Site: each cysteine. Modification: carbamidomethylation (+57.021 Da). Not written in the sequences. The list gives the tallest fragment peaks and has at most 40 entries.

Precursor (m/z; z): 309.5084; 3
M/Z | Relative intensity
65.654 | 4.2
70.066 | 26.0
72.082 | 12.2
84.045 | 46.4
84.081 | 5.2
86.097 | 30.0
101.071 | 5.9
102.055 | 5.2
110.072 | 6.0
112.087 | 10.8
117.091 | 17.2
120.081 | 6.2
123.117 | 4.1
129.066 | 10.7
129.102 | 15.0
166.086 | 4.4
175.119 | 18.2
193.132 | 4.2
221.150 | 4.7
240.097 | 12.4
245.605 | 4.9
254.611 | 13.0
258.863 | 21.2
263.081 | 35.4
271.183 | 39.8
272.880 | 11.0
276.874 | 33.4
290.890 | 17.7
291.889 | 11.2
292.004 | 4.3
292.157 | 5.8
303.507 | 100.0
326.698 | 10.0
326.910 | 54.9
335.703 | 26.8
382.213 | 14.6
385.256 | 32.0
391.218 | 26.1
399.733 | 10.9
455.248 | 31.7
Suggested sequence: QQERPIR
ID confidence: almost certain
Next best: none
Modifications: none | Molecular formula: C38H67N15O12 | Intensity explained: 54% | Backbone bonds with an ion: 5 of 6 | Source protein: Fibrinogen beta chain (FGB, P02675) | Location: 118-124 | Species: Homo sapiens | Measured neutral mass: 925.503 Da | Residues the ladder does not order: P5-I6
Fragment assignments: 303.507 = parent-H2O^3+; 84.045 = E-H2O immonium; 271.183 = y4^2+; 385.256 = y3; 86.097 = L/I immonium; 335.703 = y5^2+; 391.218 = y6-NH3^2+; 70.066 = P immonium; 175.119 = y1; 240.097 = b2-NH3; 399.733 = y6^2+; 112.087 = R-NH3 immonium; 326.698 = y5-H2O^2+; 101.071 = a1; 102.055 = E immonium; 193.132 = y3^2+

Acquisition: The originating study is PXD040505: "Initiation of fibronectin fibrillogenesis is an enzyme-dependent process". The sample was prepared from Homo sapiens. The enzyme used for digestion was trypsin. Fragmentation method: HCD.